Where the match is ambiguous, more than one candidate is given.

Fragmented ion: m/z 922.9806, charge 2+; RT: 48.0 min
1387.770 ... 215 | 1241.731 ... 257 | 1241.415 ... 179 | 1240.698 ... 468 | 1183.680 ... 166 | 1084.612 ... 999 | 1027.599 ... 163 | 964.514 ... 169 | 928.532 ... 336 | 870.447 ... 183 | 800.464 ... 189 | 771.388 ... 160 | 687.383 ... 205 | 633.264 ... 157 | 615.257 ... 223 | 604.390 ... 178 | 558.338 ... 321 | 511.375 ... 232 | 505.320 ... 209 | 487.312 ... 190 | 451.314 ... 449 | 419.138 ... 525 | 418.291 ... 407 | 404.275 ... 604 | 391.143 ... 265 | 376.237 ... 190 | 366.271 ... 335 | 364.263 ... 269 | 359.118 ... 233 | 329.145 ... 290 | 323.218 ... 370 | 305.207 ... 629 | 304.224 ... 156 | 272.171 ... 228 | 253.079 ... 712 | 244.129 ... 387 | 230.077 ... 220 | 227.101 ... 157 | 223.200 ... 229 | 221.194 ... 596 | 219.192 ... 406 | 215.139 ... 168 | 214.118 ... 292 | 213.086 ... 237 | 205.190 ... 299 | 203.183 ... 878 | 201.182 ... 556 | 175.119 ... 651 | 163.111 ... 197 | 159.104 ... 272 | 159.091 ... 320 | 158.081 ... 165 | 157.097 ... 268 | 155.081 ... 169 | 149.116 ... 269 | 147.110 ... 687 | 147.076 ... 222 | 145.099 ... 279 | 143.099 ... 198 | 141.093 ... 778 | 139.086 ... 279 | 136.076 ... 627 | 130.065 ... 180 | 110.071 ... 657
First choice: VNDEFGVGVQIEGNVLR
Estimated probability: 99%
PTMs: none | Molecular formula: C80H129N23O27 | Theoretical neutral mass: 1843.9428 Da | Error: +2.1 ppm | Intensity explained: 20% | Protein: Putative basement membrane-specific heparan sulfate proteoglycan core protein isoform X11 (C7M84_005268, A0A3R7SUV3) | Location: 943-959 | Neutral mass: 1843.947 Da
Fragment annotation: 175.119 = y1, 214.118 = b2, 329.145 = b3, 558.338 = y5, 687.383 = y6, 800.464 = y7, 928.532 = y8, 1027.599 = y9, 1084.612 = y10, 1183.680 = y11, 1240.698 = y12, 1387.770 = y13

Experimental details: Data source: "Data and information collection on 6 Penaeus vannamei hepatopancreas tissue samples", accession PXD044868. Source species: Penaeus vannamei. Sample details: material: hepatopancreas; treatment: white spot syndrome virus infection; time: 12 h post infection. Proteolysis was carried out with trypsin. Analysis was carried out on Q Exactive HF.